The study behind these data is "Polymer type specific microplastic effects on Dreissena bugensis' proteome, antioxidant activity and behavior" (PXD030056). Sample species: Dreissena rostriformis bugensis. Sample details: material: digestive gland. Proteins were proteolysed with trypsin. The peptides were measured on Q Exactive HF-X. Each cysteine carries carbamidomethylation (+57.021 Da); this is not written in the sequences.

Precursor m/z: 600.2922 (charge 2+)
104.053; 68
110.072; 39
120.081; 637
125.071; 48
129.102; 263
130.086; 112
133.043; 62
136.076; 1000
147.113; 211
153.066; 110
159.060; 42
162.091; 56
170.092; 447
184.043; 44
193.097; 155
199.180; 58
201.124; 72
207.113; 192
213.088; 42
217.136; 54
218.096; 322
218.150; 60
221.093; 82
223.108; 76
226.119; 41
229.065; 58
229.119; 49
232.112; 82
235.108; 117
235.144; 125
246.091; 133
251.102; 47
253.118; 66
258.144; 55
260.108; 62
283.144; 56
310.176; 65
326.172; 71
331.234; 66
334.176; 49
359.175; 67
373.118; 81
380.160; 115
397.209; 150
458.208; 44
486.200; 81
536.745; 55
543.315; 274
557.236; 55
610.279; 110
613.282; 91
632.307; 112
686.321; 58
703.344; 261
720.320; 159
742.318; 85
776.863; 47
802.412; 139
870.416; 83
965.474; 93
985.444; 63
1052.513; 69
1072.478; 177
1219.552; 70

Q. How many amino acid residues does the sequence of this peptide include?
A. 10 amino acid residues.

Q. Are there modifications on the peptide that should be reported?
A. No reportable modification.

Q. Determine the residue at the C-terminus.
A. Lysine (K)

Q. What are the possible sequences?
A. FSYVCPDIAK (prob. 0.99)

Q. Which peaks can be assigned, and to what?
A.
- 120.081: imm(F)
- 129.102: y1-H2O
- 130.086: y1-NH3
- 133.043: imm(C(cam))
- 136.076: imm(Y)
- 147.113: y1
- 201.124: y2-NH3
- 207.113: a2
- 213.088: int(PD)
- 218.150: y2
- 223.108: int(SY-CO)
- 229.119: int(DI)
- 232.112: int(VC-CO)
- 235.108: b2
- 251.102: int(SY)
- 260.108: int(VC)
- 326.172: int(PDI)
- 331.234: y3
- 373.118: int(CPD)
- 380.160: b3-H2O
- 486.200: int(CPDI)
- 543.315: y5
- 686.321: y6-NH3
- 703.344: y6
- 802.412: y7
- 965.474: y8
- 1052.513: y9
Likely interfering peptide: NMIGYFSDKETDSYK/3 at m/z 599.94, with b2 246.091, y2 310.176, b3 359.175, y3 397.209, y5 613.282, y7 870.416, y8 985.444, y9 1072.478, y10 1219.552